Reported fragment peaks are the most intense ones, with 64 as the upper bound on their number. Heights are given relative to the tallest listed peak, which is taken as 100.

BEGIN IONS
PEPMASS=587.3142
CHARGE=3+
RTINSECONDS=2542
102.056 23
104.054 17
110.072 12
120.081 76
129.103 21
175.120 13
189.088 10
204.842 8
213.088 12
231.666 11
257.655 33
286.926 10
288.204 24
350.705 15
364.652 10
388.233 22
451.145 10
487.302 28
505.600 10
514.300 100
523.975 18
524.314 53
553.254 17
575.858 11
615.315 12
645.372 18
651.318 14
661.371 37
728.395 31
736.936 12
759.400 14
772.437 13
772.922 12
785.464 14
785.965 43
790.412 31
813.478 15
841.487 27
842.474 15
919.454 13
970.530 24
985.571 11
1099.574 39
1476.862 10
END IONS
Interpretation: TDIRELLEEFPEIR
How sure: 99%
Also possible: none
Mods: none; Molecular formula: C78H126N20O26; Mass error: +3.2 ppm; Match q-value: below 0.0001; Protein: Glycerol operon regulatory protein (DEACI_0108, A0A8S0Y1H7); Precursor neutral mass: 1758.921 Da
Assigned peaks: [(102.056, "immonium E"), (120.081, "immonium F"), (175.120, "y1"), (189.088, "a2"), (257.655, "y4^2"), (288.204, "y2"), (514.300, "y4"), (615.315, "b5"), (661.371, "y5"), (728.395, "b6"), (772.437, "y12^2"), (790.412, "y6"), (841.487, "b7"), (919.454, "y7"), (970.530, "b8"), (1099.574, "b9")]

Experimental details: organism=Acididesulfobacillus acetoxydans. The sample was digested using trypsin. Tandem mass spectra were obtained on Orbitrap Exploris 480 by means of HCD fragmentation.